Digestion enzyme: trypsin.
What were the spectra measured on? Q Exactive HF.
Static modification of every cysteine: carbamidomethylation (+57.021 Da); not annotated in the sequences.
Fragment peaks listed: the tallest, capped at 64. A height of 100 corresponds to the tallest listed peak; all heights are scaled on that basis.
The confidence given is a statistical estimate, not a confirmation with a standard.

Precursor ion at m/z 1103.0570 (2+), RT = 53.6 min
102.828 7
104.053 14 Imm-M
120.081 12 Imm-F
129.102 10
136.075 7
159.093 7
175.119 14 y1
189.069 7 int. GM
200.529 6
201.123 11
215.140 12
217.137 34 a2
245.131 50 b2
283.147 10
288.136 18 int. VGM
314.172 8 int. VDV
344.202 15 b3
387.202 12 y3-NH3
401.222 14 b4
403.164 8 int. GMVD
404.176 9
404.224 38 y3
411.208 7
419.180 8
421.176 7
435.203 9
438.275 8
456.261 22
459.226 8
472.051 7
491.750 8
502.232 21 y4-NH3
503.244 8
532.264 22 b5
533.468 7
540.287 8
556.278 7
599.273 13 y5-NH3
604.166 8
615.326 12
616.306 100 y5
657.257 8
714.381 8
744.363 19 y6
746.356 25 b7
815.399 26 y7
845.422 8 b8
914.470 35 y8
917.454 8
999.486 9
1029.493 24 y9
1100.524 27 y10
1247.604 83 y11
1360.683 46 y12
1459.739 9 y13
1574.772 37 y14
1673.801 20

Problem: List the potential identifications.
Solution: MLVGMVDVIFADVAQPDQTR, confident

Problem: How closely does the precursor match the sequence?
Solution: The mass error is +1.1 ppm, as the calculated m/z is 1103.0558.

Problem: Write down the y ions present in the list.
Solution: y1, y3, y5, y6, y7, y8, y9, y10, y11, y12, y13 and y14.